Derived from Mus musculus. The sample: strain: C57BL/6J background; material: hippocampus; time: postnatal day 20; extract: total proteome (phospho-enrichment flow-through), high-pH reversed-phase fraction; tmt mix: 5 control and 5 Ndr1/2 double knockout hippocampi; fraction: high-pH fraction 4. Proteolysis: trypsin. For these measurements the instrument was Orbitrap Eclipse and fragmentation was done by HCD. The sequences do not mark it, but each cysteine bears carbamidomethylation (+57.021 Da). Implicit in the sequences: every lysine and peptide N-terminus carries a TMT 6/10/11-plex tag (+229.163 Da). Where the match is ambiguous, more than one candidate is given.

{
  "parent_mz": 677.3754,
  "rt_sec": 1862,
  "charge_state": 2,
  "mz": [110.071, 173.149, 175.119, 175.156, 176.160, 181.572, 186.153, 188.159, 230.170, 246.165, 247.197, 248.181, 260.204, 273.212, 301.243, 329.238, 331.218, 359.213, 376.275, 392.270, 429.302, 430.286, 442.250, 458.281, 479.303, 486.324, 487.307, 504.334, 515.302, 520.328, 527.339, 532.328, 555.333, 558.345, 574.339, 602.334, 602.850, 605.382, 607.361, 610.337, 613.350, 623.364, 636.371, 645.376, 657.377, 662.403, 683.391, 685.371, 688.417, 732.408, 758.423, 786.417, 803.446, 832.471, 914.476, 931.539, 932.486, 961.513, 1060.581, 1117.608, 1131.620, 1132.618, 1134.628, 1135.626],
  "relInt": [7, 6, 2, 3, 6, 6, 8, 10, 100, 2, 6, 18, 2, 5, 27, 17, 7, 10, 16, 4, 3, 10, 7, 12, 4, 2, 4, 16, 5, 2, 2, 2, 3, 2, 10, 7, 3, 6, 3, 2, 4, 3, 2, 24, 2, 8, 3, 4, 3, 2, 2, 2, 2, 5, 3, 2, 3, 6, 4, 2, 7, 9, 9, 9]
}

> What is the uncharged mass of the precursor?
1352.736 Da = 2 × (m/z − 1.00728).

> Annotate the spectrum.
376.275: y1; 504.334: y2; 605.382: y3; 329.238: b1; 458.281: b2; 515.302: b3; 602.334: b4; 486.324: y2-H2O; 688.417: y4-CH4SO; 832.471: y6-CH4SO; 961.513: y7-CH4SO; 685.371: b5-CH4SO; 786.417: b6-CH4SO; 914.476: b7-CH4SO; 301.243: a1; 430.286: a2; 487.307: a3; 574.339: a4; 645.376: prec-CH4SO++; 230.170: whole tag

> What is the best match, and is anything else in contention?
1. VEGSM(+15.99)TQK [0.99]

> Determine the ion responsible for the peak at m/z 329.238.
The annotation at m/z 329.238 is b1, which stands for the first residue (V), charge 1+.

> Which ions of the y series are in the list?
y1, y2 and y3.

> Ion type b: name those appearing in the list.
b1, b2, b3 and b4.